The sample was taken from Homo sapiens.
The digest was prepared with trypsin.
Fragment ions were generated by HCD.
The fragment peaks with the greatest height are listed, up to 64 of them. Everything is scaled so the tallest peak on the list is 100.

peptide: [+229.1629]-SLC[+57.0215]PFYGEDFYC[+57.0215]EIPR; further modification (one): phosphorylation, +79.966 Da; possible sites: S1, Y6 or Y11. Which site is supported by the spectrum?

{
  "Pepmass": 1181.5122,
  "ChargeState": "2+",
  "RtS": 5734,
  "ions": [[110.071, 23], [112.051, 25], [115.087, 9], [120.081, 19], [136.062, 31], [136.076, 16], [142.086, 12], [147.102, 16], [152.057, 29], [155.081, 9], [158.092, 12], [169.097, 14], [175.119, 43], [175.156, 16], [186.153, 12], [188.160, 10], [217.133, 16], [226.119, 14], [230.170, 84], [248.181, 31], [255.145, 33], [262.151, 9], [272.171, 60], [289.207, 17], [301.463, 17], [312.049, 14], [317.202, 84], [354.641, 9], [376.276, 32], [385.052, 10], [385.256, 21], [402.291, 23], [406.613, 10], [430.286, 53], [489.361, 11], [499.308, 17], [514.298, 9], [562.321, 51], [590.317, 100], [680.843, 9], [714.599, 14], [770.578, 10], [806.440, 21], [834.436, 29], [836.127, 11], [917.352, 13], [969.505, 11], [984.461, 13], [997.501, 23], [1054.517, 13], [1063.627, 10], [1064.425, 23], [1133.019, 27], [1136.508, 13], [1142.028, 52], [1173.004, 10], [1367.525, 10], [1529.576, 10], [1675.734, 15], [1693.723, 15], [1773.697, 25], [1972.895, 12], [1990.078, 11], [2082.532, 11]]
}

The peptide is [+229.1629]-SLC[+57.0215]PFYGEDFY[+79.9663]C[+57.0215]EIPR; the site is Y11. A modification at Y11 accounts for b6 at 997.501, b7 at 1054.517 and y7 at 1064.425, whereas one at Y6 does not. b1 at 317.202, b2 at 430.286 and b3 at 590.317 can be matched with the modification on Y11, but not with it on S1.

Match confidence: 99%
Annotation: 120.081 (immonium F), 136.076 (immonium Y), 158.092 (y1-NH3), 175.119 (y1), 230.170 (tag ion), 255.145 (y2-NH3), 272.171 (y2), 289.207 (a1), 317.202 (b1), 385.256 (y3), 402.291 (a2), 430.286 (b2), 514.298 (y4), 562.321 (a3), 590.317 (b3), 806.440 (a5), 834.436 (b5), 917.352 (y6), 969.505 (a6), 997.501 (b6), 1054.517 (b7), 1064.425 (y7), 1173.004 (precursor-NH3 2+)